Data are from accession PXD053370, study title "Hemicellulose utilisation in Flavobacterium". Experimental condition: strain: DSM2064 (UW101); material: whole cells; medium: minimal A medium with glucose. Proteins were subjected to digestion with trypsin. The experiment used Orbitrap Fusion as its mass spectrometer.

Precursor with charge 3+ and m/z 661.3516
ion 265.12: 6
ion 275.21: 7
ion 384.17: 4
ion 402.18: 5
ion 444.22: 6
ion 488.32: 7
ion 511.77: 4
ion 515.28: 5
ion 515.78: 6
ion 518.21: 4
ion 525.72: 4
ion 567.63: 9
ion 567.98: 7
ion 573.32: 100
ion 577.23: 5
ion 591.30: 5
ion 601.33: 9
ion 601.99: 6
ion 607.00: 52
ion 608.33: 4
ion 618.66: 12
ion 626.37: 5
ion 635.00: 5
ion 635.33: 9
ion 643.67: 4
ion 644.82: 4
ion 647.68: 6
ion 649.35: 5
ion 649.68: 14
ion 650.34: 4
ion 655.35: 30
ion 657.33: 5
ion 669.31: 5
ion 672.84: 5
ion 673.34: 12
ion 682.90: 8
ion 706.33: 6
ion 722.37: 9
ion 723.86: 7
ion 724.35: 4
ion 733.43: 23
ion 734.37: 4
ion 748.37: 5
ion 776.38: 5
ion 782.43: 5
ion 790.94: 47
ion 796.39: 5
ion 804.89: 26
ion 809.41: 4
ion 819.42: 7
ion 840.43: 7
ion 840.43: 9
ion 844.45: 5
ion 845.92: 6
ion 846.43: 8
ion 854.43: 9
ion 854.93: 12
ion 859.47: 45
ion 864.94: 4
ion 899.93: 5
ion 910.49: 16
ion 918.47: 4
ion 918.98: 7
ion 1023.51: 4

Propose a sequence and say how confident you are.
YTHDTIRPLSFYGGVKK (0.99)

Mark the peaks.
{"y(2)+": 275.21, "y(5)+": 488.32, "y(11)++": 626.37, "y(12)++": 682.90, "y(13)++": 733.43, "y(14)++": 790.94, "y(15)++": 859.47, "y(15)+++": 573.32, "y(16)+++": 607.00, "b(2)+": 265.12, "b(3)+": 402.18, "b(7)++": 444.22, "b(13)++": 776.38, "b(14)++": 804.89, "b(15)++": 854.43, "b(16)++": 918.47, "y(14)-NH3++": 782.43, "b(3)-H2O+": 384.17, "b(11)-H2O++": 657.33, "b(15)-NH3++": 845.92, "precursor-H2O+++": 655.35, "b(15)-NH3++ 13C": 846.43, "b(15)++ 13C": 854.93, "b(16)++ 13C": 918.98}